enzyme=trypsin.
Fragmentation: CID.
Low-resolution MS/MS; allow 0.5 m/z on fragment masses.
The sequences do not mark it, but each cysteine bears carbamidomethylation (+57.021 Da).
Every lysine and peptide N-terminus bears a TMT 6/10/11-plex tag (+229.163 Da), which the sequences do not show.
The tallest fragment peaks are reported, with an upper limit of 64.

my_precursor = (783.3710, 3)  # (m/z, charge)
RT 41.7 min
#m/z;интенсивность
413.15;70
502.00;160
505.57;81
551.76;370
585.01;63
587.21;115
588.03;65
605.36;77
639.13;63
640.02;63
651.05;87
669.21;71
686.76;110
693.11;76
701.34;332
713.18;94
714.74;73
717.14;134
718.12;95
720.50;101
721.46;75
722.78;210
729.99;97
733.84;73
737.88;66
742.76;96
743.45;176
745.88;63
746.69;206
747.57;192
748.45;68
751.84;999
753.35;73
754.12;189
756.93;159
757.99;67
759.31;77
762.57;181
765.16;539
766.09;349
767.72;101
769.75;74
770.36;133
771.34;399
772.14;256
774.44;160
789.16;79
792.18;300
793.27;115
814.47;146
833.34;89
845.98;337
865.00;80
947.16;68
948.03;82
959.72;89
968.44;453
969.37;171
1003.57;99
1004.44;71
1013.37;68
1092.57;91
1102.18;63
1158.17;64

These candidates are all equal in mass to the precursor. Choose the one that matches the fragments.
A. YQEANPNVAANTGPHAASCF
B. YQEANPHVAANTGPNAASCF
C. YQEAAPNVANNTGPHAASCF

C
Matched b and y ion counts: 8 for A, 10 for B and 12 for C.

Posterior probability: 0.99
Ion assignments: 413.15 = y3+; 551.76 = b8++; 701.34 = b11++; 751.84 = b12++; 771.34 = b13-H2O++ or y7-H2O+; 774.44 = b5-H2O+; 789.16 = y7+; 792.18 = b5+; 793.27 = b5+ isotope; 814.47 = y16++; 959.72 = b17-H2O++; 968.44 = b17++; 1003.57 = b7+; 1004.44 = b7+ isotope